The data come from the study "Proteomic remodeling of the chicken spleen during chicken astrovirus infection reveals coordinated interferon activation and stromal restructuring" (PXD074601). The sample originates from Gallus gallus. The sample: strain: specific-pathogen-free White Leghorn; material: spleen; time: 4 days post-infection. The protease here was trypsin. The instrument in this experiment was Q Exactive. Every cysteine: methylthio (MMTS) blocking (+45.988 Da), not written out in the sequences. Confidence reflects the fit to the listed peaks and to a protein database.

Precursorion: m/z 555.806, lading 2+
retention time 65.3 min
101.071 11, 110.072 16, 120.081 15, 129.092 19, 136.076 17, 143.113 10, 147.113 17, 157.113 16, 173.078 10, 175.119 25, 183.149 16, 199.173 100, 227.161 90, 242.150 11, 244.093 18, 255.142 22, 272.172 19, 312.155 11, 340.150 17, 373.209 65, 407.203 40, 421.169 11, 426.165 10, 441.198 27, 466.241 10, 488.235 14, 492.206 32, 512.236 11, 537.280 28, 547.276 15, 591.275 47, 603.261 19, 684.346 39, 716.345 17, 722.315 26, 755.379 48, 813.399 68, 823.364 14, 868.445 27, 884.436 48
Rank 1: LLAPIDDPEK
Confidence: near certain, 99%
Modifications: none
Chemical formula: C50H83N11O17
Calculated mass: 1109.5968 Da
Backbone bonds with an ion: 7 of 9
Organism: Gallus gallus
Order not fixed by the main ion series: P8-E9
Fragment ions:
y1+	147.113
y3+	373.209
y7++	407.203
internal-PIDD	441.198
y4+	488.235
y5+	603.261
y6+	716.345
y7+	813.399
y8+	884.436